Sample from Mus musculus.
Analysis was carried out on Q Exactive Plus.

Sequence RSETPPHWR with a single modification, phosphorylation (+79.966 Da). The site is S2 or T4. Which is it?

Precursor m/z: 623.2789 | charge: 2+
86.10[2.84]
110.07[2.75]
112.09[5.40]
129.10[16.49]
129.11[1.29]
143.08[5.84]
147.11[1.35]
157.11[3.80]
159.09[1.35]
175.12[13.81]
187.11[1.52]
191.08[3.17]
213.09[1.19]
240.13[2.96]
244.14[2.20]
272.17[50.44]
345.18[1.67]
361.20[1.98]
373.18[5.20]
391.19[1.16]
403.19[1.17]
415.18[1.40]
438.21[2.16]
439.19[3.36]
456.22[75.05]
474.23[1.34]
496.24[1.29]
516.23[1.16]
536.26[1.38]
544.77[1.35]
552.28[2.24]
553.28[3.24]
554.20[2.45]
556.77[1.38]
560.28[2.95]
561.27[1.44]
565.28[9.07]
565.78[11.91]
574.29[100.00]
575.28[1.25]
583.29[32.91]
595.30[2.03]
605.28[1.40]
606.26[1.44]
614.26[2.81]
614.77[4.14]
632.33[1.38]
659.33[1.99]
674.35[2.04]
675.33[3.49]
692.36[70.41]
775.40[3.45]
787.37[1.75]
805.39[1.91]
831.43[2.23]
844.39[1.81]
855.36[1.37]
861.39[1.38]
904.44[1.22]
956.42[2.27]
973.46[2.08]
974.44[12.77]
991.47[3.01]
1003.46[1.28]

Modification site T4, peptide RSET[Phospho]PPHWR. The site that agrees with b2 at 244.14 and b3 at 373.18 is T4 and not S2.

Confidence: 0.99
Labelled peaks:
- H immonium, 110.07
- R-NH3 immonium, 112.09
- a1, 129.11
- y1-H2O, 157.11
- W immonium, 159.09
- y1, 175.12
- b2, 244.14
- a3, 345.18
- y2, 361.20
- b3, 373.18
- b4-H3PO4, 456.22
- y8-H3PO4(2+), 496.24
- b4, 554.20
- prec-H3PO4(2+), 574.29
- y4, 595.30
- prec-NH3(2+), 614.77
- y5-NH3, 675.33
- y5, 692.36
- y6-H3PO4, 775.40
- y6-H2O, 855.36
- y7-H3PO4, 904.44
- b8-H3PO4, 973.46
- y8-H3PO4, 991.47